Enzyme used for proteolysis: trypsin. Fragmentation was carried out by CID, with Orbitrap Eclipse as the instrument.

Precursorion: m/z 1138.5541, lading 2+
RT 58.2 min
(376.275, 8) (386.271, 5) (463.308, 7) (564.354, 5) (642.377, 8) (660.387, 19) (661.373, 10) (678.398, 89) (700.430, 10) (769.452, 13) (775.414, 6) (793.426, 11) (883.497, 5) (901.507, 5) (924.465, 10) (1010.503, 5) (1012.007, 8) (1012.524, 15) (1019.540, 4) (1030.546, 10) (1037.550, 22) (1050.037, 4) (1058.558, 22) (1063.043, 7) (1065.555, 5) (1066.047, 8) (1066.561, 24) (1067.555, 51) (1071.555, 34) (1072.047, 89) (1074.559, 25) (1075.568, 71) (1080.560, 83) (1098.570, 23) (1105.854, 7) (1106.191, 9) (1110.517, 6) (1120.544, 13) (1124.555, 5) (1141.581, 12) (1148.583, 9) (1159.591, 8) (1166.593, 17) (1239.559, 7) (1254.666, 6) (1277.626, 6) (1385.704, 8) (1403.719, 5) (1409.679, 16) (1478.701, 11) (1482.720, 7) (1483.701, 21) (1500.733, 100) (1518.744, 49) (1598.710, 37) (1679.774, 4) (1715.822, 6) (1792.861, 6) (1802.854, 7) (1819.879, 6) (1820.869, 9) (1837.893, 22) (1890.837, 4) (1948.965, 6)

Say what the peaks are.
376.28  y1
386.27  b1
463.31  y2
564.35  y3
660.39  y4-H2O
661.37  y4-NH3
678.40  y4
700.43  b4
769.45  b5-H3PO4
775.41  y5-H2O
793.43  y5
883.50  b6-H3PO4
924.47  y6
1019.54  y7-H2O
1037.55  y7
1110.52  b7
1141.58  b8-H3PO4
1148.58  y8-H2O
1166.59  y8
1239.56  b8
1254.67  b9-H3PO4
1277.63  y9-H2O
1385.70  b10-H3PO4
1409.68  y10
1478.70  y11-H3PO4
1500.73  b11-H3PO4
1598.71  b11
1679.77  y13-H3PO4
1715.82  b13-H3PO4
1792.86  y14-H3PO4
1802.85  b14-H3PO4
1890.84  y14

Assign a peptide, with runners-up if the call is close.
* (+229.16)-RLSNS(+79.97)NEELMDNTSK(+229.16)	secure

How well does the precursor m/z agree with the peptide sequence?
The mass error is +0.7 ppm, as the calculated m/z is 1138.5533.

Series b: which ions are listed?
b1, b4, b7, b8 and b11.

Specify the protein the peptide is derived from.
WD repeat-containing protein, putative (PF3D7_1004200, Q8IJZ5), residues 912 to 926.